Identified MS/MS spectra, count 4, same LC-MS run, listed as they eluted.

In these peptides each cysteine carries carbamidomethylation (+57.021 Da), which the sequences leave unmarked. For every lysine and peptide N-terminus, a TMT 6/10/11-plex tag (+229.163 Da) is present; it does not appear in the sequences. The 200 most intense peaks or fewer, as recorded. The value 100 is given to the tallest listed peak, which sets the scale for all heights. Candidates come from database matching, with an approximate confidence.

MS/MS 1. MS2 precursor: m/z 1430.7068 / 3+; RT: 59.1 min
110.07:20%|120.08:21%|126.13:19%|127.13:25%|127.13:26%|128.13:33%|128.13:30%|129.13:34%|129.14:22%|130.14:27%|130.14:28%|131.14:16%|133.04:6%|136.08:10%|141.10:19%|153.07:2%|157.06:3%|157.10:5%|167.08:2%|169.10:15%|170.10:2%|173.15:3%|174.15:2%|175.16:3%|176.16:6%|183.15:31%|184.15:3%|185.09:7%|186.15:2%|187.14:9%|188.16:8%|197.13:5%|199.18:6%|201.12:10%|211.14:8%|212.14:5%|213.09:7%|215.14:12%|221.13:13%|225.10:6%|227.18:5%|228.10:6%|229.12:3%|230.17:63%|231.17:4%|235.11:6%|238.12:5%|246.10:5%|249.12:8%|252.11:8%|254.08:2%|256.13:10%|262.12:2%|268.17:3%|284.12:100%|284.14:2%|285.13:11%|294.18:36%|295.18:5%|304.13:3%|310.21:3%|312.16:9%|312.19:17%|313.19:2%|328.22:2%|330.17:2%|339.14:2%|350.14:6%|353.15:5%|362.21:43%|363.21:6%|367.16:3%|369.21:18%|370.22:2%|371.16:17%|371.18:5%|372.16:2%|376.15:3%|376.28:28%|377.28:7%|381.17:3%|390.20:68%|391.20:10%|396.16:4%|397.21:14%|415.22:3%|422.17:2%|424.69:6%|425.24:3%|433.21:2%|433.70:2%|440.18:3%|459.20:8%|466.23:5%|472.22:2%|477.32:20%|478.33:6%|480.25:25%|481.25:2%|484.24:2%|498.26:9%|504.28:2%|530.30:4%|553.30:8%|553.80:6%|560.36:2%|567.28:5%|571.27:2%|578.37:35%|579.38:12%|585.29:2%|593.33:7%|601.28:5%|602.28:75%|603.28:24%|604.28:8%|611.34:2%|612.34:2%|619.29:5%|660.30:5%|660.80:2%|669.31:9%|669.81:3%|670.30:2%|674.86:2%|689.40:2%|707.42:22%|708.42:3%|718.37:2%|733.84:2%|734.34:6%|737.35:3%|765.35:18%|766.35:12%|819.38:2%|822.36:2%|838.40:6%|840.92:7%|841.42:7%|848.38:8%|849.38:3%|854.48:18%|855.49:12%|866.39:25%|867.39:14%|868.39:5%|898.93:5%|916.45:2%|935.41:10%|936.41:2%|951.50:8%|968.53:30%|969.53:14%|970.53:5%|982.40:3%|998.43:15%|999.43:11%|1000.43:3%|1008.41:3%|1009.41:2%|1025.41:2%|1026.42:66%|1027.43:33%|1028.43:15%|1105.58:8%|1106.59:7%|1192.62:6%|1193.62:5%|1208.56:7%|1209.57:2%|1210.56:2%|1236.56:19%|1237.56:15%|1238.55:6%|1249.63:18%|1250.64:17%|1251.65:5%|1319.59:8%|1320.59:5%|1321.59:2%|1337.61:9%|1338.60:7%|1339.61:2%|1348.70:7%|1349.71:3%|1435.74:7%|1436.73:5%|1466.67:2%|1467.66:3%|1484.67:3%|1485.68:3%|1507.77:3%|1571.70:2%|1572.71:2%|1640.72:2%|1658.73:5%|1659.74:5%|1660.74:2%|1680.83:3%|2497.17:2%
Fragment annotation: 376.28 is y1; 477.32 is y2; 578.37 is y3; 707.42 is y4; 854.48 is y5; 968.53 is y6; 1105.58 is y7; 553.30 is y7²⁺; 1192.62 is y8; 1249.63 is y9; 1348.70 is y10; 674.86 is y10²⁺; 1435.74 is y11; 718.37 is y11²⁺; 1680.83 is y14; 840.92 is y14²⁺; 390.20 is b1; 602.28 is b3; 765.35 is b4; 866.39 is b5; 1026.42 is b6; 1236.56 is b8; 1337.61 is b9; 1484.67 is b10; 1571.70 is b11; 1658.73 is b12; 560.36 is y3-H2O; 689.40 is y4-H2O; 951.50 is y6-NH3; 848.38 is b5-H2O; 1008.41 is b6-H2O; 1319.59 is b9-H2O; 1466.67 is b10-H2O; 1640.72 is b12-H2O; 362.21 is a1; 737.35 is a4; 838.40 is a5; 998.43 is a6; 1208.56 is a8; 141.10 is int PA-CO; 157.10 is int VG; 167.08 is int SP-H2O; 169.10 is int PA; 183.15 is int PI-CO; 185.09 is int SP; 187.14 is int IT-CO; 197.13 is int IT-H2O; 199.18 is int IL-CO; 201.12 is int DI-CO; 211.14 is int PI; 213.09 is int PD; 215.14 is int IT; 221.13 is int TF-CO; 225.10 is int SH; 227.18 is int IL; 229.12 is int DI; 235.11 is int FS; 238.12 is int SPA-H2O; 249.12 is int TF; 252.11 is int HN; 256.13 is int SPA; 262.12 is int NF; 284.12 is int PAD; 294.18 is int PIT-H2O; 310.21 is int ITI-H2O; 312.16 is int DIT-H2O; 312.19 is int PIT; 328.22 is int ITI; 330.17 is int DIT; 339.14 is int SHN; 371.16 is int SPAD; 371.18 is int CPI; 376.15 is int PDY; 396.16 is int GSHN; 397.21 is int PADI; 472.22 is int TCPI; 498.26 is int PADIT; 611.34 is int PADITI; 110.07 is imm. H; 120.08 is imm. F; 133.04 is imm. C(cam); 136.08 is imm. Y; 230.17 is cleaved tag; 126.13 is reporter ion; 127.13 is reporter ion; 127.13 is reporter ion; 128.13 is reporter ion; 128.13 is reporter ion; 129.13 is reporter ion; 129.14 is reporter ion; 130.14 is reporter ion; 130.14 is reporter ion; 131.14 is reporter ion; 170.10 is int PA isotope; 184.15 is int PI-CO isotope; 231.17 is cleaved tag isotope; 285.13 is int PAD isotope; 295.18 is int PIT-H2O isotope; 313.19 is int PIT isotope; 363.21 is a1 isotope; 372.16 is int SPAD isotope; 377.28 is y1 isotope; 391.20 is b1 isotope; 478.33 is y2 isotope; 553.80 is y7²⁺ isotope; 579.38 is y3 isotope; 603.28 is b3 isotope; 604.28 is b3 2nd isotope; 708.42 is y4 isotope; 766.35 is b4 isotope; 841.42 is y14²⁺ isotope; 849.38 is b5-H2O isotope; 855.49 is y5 isotope; 867.39 is b5 isotope; 868.39 is b5 2nd isotope; 969.53 is y6 isotope; 970.53 is y6 2nd isotope; 999.43 is a6 isotope; 1000.43 is a6 2nd isotope; 1009.41 is b6-H2O isotope; 1027.43 is b6 isotope; 1028.43 is b6 2nd isotope; 1106.59 is y7 isotope; 1193.62 is y8 isotope; 1209.57 is a8 isotope; 1210.56 is a8 2nd isotope; 1237.56 is b8 isotope; 1250.64 is y9 isotope; 1251.65 is y9 2nd isotope; 1320.59 is b9-H2O isotope; 1321.59 is b9-H2O 2nd isotope; 1349.71 is y10 isotope; 1436.73 is y11 isotope; 1467.66 is b10-H2O isotope; 1485.68 is b10 isotope; 1572.71 is b11 isotope; 1659.74 is b12 isotope; 1660.74 is b12 2nd isotope
Ranked matches:
* CPDYTCPITFSSPADITILLDSSASVGSHNFETTK | 99%

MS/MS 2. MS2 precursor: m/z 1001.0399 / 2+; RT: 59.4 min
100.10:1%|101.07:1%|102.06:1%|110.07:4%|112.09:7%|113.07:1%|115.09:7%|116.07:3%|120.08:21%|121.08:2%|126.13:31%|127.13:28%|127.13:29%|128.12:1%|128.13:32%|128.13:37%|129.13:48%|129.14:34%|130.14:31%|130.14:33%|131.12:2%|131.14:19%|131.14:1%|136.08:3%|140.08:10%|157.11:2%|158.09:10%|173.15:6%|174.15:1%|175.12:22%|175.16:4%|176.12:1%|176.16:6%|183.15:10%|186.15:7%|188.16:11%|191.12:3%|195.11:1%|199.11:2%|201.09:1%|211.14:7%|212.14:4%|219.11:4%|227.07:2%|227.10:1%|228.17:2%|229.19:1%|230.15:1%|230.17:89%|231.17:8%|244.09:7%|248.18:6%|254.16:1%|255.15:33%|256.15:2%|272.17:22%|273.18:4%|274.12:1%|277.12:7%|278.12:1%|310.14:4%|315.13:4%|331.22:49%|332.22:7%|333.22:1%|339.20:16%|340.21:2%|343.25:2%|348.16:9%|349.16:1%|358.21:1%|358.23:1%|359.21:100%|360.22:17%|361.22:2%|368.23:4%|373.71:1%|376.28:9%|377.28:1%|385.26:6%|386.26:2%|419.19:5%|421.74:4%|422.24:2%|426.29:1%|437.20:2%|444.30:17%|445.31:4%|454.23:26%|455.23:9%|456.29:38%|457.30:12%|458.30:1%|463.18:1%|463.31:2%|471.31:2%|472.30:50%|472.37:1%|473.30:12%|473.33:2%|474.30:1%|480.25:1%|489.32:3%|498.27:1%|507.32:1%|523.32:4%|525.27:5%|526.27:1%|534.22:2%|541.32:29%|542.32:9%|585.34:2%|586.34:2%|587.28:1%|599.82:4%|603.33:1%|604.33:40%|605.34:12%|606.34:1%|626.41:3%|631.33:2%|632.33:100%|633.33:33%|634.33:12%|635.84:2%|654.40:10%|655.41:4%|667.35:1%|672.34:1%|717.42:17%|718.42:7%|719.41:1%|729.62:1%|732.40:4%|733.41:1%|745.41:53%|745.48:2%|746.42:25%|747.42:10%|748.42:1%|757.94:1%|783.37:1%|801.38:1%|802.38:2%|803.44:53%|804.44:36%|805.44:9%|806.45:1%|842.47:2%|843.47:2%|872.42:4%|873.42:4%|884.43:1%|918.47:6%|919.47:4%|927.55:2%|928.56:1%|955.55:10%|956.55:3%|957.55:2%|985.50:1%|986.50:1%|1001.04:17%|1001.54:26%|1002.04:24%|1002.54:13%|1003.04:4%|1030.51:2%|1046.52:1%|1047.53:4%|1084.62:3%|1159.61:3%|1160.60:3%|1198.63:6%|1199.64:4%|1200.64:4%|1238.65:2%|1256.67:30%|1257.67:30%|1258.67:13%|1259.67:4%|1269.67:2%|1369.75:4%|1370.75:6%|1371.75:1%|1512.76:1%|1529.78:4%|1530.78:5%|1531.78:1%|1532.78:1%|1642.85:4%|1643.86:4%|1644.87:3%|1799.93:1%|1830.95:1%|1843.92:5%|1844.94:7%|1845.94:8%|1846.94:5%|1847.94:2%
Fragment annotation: 175.12 is y1; 272.17 is y2; 385.26 is y3; 456.29 is y4; 585.34 is y5; 732.40 is y6; 803.44 is y7; 918.47 is y8; 1046.52 is y9; 1159.61 is y10; 1256.67 is y11; 1369.75 is y12; 1529.78 is y13; 1642.85 is y14; 359.21 is b1; 472.30 is b2; 632.33 is b3; 745.41 is b4; 842.47 is b5; 955.55 is b6; 1198.63 is b8; 1269.67 is b9; 157.11 is y1-H2O; 158.09 is y1-NH3; 254.16 is y2-H2O; 255.15 is y2-NH3; 368.23 is y3-NH3; 1238.65 is y11-H2O; 1512.76 is y13-NH3; 331.22 is a1; 444.30 is a2; 604.33 is a3; 717.42 is a4; 927.55 is a6; 1001.04 is parent²⁺; 183.15 is int LP-CO; 191.12 is int AF-CO; 201.09 is int EA; 211.14 is int LP; 219.11 is int AF; 244.09 is int QD; 274.12 is int LC; 277.12 is int FE; 315.13 is int QDA; 339.20 is int PLQ; 348.16 is int AFE; 419.19 is int AFEA; 454.23 is int PLQD; 463.18 is int DAFE; 525.27 is int PLQDA; 672.34 is int PLQDAF; 101.07 is imm. Q; 102.06 is imm. E; 112.09 is imm. R-NH3; 120.08 is imm. F; 230.17 is cleaved tag; 126.13 is reporter ion; 127.13 is reporter ion; 127.13 is reporter ion; 128.12 is reporter ion; 128.13 is reporter ion; 128.13 is reporter ion; 129.13 is reporter ion; 129.14 is reporter ion; 130.14 is reporter ion; 130.14 is reporter ion; 131.14 is reporter ion; 131.14 is reporter ion; 121.08 is imm. F isotope; 176.12 is y1 isotope; 231.17 is cleaved tag isotope; 256.15 is y2-NH3 isotope; 273.18 is y2 isotope; 278.12 is int FE isotope; 332.22 is a1 isotope; 333.22 is a1 2nd isotope; 340.21 is int PLQ isotope; 349.16 is int AFE isotope; 360.22 is b1 isotope; 361.22 is b1 2nd isotope; 386.26 is y3 isotope; 445.31 is a2 isotope; 455.23 is int PLQD isotope; 457.30 is y4 isotope; 458.30 is y4 2nd isotope; 473.30 is b2 isotope; 474.30 is b2 2nd isotope; 526.27 is int PLQDA isotope; 605.34 is a3 isotope; 606.34 is a3 2nd isotope; 633.33 is b3 isotope; 718.42 is a4 isotope; 733.41 is y6 isotope; 746.42 is b4 isotope; 747.42 is b4 2nd isotope; 748.42 is b4 3rd isotope; 804.44 is y7 isotope; 805.44 is y7 2nd isotope; 806.45 is y7 3rd isotope; 843.47 is b5 isotope; 919.47 is y8 isotope; 928.56 is a6 isotope; 956.55 is b6 isotope; 1001.54 is parent²⁺ isotope; 1002.04 is parent²⁺ 2nd isotope; 1002.54 is parent²⁺ 3rd isotope; 1199.64 is b8 isotope; 1200.64 is b8 2nd isotope; 1257.67 is y11 isotope; 1258.67 is y11 2nd isotope; 1259.67 is y11 3rd isotope; 1370.75 is y12 isotope; 1371.75 is y12 2nd isotope; 1530.78 is y13 isotope; 1531.78 is y13 2nd isotope; 1532.78 is y13 3rd isotope; 1643.86 is y14 isotope; 1644.87 is y14 2nd isotope
Ranked matches:
* ELCLPLQDAFEALPR | 99%

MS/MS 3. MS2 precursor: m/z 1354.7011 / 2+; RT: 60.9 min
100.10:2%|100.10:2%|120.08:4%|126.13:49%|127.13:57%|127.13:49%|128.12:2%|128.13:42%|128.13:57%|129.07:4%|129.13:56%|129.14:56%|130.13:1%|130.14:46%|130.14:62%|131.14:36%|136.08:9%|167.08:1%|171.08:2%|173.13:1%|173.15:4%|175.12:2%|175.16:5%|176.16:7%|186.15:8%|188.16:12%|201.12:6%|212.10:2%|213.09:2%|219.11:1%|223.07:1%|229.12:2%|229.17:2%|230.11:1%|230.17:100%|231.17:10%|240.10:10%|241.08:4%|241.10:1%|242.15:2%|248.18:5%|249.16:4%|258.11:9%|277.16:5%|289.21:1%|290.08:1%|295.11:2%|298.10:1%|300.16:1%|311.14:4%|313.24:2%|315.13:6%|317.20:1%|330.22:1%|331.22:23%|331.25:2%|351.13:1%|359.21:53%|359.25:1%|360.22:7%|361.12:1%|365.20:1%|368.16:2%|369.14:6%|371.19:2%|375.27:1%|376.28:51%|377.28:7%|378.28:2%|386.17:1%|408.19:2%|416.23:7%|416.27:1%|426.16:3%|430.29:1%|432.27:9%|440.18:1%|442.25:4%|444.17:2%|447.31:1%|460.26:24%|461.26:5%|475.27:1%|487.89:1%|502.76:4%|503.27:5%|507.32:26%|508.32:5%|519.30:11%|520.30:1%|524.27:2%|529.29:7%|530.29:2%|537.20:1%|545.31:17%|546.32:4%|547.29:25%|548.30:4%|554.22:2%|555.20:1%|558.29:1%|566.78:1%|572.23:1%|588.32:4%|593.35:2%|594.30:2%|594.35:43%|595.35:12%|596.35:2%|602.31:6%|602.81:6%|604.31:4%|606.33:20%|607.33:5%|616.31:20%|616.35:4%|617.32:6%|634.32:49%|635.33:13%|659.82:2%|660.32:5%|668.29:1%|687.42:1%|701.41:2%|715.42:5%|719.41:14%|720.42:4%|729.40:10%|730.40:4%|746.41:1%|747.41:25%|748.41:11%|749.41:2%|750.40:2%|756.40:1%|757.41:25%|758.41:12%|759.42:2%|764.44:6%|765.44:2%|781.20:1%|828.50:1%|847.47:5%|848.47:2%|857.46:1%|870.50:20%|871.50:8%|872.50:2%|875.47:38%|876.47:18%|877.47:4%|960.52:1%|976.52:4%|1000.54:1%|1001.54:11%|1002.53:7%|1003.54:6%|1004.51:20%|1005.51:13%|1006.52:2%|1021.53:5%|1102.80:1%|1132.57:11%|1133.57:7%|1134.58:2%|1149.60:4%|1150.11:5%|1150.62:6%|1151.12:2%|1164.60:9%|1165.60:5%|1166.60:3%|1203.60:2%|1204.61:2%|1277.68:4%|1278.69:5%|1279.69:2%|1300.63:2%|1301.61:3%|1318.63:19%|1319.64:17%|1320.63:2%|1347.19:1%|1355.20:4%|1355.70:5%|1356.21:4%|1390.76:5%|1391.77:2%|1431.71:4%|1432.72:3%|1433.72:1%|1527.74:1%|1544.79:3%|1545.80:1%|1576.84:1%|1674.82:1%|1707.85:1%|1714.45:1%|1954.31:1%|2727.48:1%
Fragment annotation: 376.28 is y1; 507.32 is y2; 594.35 is y3; 757.41 is y4; 870.50 is y5; 1001.54 is y6; 1164.60 is y7; 1277.68 is y8; 1390.76 is y9; 1576.84 is y11; 359.21 is b1; 460.26 is b2; 547.29 is b3; 634.32 is b4; 747.41 is b5; 875.47 is b6; 1004.51 is b7; 1132.57 is b8; 1203.60 is b9; 1318.63 is b10; 1431.71 is b11; 1544.79 is b12; 1707.85 is b13; 359.25 is y1-NH3; 442.25 is b2-H2O; 529.29 is b3-H2O; 616.31 is b4-H2O; 729.40 is b5-H2O; 857.46 is b6-H2O; 1300.63 is b10-H2O; 1301.61 is b10-NH3; 331.22 is a1; 432.27 is a2; 519.30 is a3; 606.33 is a4; 719.41 is a5; 847.47 is a6; 976.52 is a7; 173.13 is int SL-CO; 201.12 is int SL; 229.12 is int DI; 230.11 is int QE-CO; 240.10 is int QE-H2O; 242.15 is int LQ; 249.16 is int LY-CO; 258.11 is int QE; 277.16 is int LY; 295.11 is int YM; 300.16 is int ADI; 315.13 is int QAD; 368.16 is int QEQ-H2O; 371.19 is int LQE; 386.17 is int QEQ; 408.19 is int LYM; 444.17 is int EQAD; 136.08 is imm. Y; 230.17 is cleaved tag; 126.13 is reporter ion; 127.13 is reporter ion; 127.13 is reporter ion; 128.12 is reporter ion; 128.13 is reporter ion; 128.13 is reporter ion; 129.13 is reporter ion; 129.14 is reporter ion; 130.13 is reporter ion; 130.14 is reporter ion; 130.14 is reporter ion; 131.14 is reporter ion; 231.17 is cleaved tag isotope; 241.10 is int QE-H2O isotope; 360.22 is b1 isotope; 377.28 is y1 isotope; 378.28 is y1 2nd isotope; 461.26 is b2 isotope; 508.32 is y2 isotope; 520.30 is a3 isotope; 530.29 is b3-H2O isotope; 548.30 is b3 isotope; 595.35 is y3 isotope; 607.33 is a4 isotope; 617.32 is b4-H2O isotope; 635.33 is b4 isotope; 720.42 is a5 isotope; 730.40 is b5-H2O isotope; 748.41 is b5 isotope; 749.41 is b5 2nd isotope; 758.41 is y4 isotope; 759.42 is y4 2nd isotope; 848.47 is a6 isotope; 871.50 is y5 isotope; 876.47 is b6 isotope; 877.47 is b6 2nd isotope; 1002.53 is y6 isotope; 1003.54 is y6 2nd isotope; 1005.51 is b7 isotope; 1006.52 is b7 2nd isotope; 1133.57 is b8 isotope; 1134.58 is b8 2nd isotope; 1165.60 is y7 isotope; 1166.60 is y7 2nd isotope; 1204.61 is b9 isotope; 1278.69 is y8 isotope; 1279.69 is y8 2nd isotope; 1319.64 is b10 isotope; 1320.63 is b10 2nd isotope; 1391.77 is y9 isotope; 1432.72 is b11 isotope; 1433.72 is b11 2nd isotope; 1545.80 is b12 isotope
Ranked matches:
* ETSSLQEQADILYMLYSMK | 99%

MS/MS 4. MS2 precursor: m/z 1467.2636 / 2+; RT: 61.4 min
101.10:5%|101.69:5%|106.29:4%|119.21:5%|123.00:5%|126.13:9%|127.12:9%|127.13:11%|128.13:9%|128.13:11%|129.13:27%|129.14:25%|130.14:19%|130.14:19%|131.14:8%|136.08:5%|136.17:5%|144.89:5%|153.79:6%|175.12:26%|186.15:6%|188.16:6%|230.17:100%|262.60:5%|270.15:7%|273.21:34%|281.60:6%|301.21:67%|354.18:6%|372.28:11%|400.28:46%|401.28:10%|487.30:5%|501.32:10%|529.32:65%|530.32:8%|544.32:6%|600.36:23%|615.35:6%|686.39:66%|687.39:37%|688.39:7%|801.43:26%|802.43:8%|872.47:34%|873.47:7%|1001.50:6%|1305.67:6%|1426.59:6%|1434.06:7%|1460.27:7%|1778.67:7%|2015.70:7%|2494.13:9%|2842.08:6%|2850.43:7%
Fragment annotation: 175.12 is y1; 487.30 is y4; 544.32 is y5; 615.35 is y6; 686.39 is y7; 1001.50 is y10; 301.21 is b1; 400.28 is b2; 529.32 is b3; 600.36 is b4; 801.43 is b6; 872.47 is b7; 273.21 is a1; 372.28 is a2; 501.32 is a3; 136.08 is imm. Y; 230.17 is cleaved tag; 126.13 is reporter ion; 127.12 is reporter ion; 127.13 is reporter ion; 128.13 is reporter ion; 128.13 is reporter ion; 129.13 is reporter ion; 129.14 is reporter ion; 130.14 is reporter ion; 130.14 is reporter ion; 131.14 is reporter ion; 401.28 is b2 isotope; 530.32 is b3 isotope; 687.39 is y7 isotope; 802.43 is b6 isotope; 873.47 is b7 isotope
Ranked matches:
* AVEASNAYSSILQAVQAAEDAAGQALR | 90%

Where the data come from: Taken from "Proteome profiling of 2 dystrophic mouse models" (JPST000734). Origin (species): Mus musculus. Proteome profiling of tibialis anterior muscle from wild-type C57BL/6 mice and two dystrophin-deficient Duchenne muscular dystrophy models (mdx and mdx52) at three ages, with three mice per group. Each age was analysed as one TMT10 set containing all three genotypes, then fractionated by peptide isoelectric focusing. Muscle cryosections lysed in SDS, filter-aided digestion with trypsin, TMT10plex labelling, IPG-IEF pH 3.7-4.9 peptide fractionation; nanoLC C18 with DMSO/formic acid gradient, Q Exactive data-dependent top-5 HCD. Recorded for this sample: strain: C57BL/6 background; material: tibialis anterior muscle; health: mixed: healthy and Duchenne muscular dystrophy models; multiplexed genotypes: wild type, mdx, mdx52 (3 mice each); fraction: IEF fraction 23. Protease: trypsin. Note that the data were acquired on Q Exactive with HCD fragmentation.